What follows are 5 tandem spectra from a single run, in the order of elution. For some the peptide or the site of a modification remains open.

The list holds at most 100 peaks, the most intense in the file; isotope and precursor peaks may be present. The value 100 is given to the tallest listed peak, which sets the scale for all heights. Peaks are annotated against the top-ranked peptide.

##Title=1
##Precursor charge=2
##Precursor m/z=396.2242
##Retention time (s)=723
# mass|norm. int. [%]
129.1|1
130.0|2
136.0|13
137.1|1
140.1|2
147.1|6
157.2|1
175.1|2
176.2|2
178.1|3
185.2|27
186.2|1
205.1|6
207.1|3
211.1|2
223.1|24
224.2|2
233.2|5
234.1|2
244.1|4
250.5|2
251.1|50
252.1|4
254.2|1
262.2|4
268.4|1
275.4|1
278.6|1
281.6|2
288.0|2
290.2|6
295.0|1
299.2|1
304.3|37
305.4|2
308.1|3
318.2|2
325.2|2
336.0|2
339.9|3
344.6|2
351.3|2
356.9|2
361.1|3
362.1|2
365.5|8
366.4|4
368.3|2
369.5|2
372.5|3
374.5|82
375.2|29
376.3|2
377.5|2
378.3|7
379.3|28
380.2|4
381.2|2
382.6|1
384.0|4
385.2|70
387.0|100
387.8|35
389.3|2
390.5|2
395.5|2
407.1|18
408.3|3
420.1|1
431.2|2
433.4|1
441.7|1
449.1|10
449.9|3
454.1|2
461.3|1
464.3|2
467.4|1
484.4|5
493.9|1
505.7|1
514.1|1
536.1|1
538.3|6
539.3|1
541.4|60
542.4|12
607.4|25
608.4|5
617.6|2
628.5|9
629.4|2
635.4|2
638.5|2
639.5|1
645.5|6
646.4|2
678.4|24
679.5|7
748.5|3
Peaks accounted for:
m/z 385.2: y3 +PIR
m/z 541.4: y5 +GV
m/z 628.5: y6 +S
m/z 251.1: b2 +YS
m/z 308.1: b3 +G
m/z 407.1: b4 +V
m/z 290.2: b3-H2O
m/z 223.1: a2
m/z 387.0: prec-H2O 2+
m/z 408.3: b4 isotope
m/z 542.4: y5 isotope
m/z 629.4: y6 isotope
Suggested sequence: YSGVPIR
Est. probability: 90%
Next best: none in contention
Formula: C36H58N10O10; Precursor mass error: +0.1 ppm; Bond coverage: 4 of 6; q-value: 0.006; Protein's organism: Trypanosoma brucei

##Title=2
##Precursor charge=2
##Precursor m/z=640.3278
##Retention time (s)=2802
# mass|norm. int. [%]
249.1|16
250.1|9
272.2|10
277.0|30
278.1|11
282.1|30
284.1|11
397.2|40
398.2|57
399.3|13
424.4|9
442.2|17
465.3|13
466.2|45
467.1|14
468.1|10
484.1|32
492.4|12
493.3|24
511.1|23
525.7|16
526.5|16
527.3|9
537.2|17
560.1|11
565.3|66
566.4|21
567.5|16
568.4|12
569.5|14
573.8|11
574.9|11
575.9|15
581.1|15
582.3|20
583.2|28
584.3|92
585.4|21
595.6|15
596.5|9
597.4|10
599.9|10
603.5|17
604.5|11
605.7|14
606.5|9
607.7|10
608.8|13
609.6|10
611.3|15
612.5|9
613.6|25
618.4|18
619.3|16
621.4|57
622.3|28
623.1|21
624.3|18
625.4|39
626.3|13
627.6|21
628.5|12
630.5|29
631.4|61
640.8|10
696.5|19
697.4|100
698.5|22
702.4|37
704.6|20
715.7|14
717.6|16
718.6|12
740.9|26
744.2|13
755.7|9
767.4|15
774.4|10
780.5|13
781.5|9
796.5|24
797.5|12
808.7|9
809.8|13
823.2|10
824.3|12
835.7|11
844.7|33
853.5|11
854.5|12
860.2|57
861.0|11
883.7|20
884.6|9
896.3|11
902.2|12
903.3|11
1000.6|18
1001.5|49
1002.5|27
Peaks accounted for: no assignments
Suggested sequence: unassigned

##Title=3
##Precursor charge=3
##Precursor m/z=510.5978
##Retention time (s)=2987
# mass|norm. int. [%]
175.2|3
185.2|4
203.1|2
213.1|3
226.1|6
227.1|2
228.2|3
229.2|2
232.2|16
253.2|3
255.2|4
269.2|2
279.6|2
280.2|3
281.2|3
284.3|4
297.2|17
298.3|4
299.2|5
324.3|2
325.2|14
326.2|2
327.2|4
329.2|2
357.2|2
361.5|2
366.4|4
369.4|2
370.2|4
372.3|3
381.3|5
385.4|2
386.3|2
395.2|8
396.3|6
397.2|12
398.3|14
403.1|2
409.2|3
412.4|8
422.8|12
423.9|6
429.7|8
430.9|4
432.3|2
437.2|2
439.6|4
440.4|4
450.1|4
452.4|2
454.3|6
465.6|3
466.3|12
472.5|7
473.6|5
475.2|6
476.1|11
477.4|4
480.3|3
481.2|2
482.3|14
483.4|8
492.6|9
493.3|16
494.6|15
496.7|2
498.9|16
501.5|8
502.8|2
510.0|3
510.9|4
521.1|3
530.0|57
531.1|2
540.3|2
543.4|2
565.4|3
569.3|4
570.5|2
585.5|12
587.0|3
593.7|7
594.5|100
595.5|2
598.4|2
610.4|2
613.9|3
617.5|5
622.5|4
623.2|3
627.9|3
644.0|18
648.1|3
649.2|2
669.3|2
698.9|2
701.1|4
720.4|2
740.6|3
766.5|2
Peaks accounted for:
m/z 422.8: y7 2+
m/z 530.0: y9 2+ +DV
m/z 594.5: y10 2+ +E
m/z 644.0: y11 2+ +V
m/z 325.2: b3-H2O
Suggested sequence: ENVEDVLEEIGKR
Est. probability: 95%
Next best: none in contention
Formula: C64H108N18O25; Precursor mass error: -1.1 ppm; Bond coverage: 4 of 12; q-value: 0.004; Protein's organism: Trypanosoma brucei

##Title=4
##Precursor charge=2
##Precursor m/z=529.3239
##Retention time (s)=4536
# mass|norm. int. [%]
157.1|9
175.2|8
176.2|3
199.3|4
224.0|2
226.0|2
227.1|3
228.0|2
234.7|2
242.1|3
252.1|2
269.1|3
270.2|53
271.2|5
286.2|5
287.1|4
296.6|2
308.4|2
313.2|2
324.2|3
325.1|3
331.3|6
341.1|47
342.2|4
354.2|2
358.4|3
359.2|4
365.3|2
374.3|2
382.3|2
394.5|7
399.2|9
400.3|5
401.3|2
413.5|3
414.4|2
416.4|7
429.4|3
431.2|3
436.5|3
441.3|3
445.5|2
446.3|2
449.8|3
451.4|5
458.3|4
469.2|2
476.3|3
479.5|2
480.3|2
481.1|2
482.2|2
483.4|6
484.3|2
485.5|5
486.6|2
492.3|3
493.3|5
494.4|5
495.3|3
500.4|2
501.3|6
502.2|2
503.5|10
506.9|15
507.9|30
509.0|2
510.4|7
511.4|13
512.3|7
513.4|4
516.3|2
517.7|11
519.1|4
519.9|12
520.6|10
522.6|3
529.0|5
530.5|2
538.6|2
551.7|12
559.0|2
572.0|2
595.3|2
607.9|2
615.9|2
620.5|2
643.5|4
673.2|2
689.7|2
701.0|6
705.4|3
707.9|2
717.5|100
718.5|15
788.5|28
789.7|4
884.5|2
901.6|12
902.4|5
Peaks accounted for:
m/z 175.2: y1 +R
m/z 359.2: y3 +AL
m/z 458.3: y4 +V
m/z 717.5: y7 +ATS
m/z 788.5: y8 +A
m/z 901.6: y9 +L
m/z 270.2: b2 +RL
m/z 341.1: b3 +A
m/z 157.1: y1-H2O
m/z 441.3: y4-NH3
m/z 324.2: b3-NH3
m/z 242.1: a2
m/z 313.2: a3
m/z 520.6: prec-H2O 2+
m/z 718.5: y7 isotope
m/z 789.7: y8 isotope
Suggested sequence: RLAATSVALR
Est. probability: 45%
Next best: anything else (prob. 55%)

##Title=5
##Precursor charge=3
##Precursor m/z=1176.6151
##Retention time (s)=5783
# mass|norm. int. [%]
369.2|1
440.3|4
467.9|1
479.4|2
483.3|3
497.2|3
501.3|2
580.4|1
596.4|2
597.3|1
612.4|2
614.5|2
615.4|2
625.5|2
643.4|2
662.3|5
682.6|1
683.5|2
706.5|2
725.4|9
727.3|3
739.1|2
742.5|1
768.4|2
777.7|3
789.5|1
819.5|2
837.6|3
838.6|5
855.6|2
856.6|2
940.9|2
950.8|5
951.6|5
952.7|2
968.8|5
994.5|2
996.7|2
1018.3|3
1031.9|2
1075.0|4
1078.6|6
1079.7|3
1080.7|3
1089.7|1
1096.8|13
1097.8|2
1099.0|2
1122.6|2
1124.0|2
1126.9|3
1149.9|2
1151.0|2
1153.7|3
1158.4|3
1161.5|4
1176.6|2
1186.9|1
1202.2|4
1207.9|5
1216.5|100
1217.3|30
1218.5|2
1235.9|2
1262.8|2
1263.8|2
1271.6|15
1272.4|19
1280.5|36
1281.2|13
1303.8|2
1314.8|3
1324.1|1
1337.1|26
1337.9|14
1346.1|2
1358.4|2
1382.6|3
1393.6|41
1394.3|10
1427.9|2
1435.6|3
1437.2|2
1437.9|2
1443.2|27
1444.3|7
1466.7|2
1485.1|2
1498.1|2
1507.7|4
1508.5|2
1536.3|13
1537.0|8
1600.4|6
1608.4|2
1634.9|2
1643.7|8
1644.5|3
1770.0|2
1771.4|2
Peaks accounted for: no assignments
Suggested sequence: none found

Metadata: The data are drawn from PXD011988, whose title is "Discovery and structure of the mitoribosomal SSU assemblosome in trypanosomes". The analysed material came from Trypanosoma brucei brucei TREU927. Sample details: strain: TREU927; material: affinity-purified mitoribosomal small subunit assembly intermediate. Proteolysis: trypsin. Acquisition instrument: LTQ Orbitrap Elite. The fragment scans are low resolution (about ±0.5 m/z).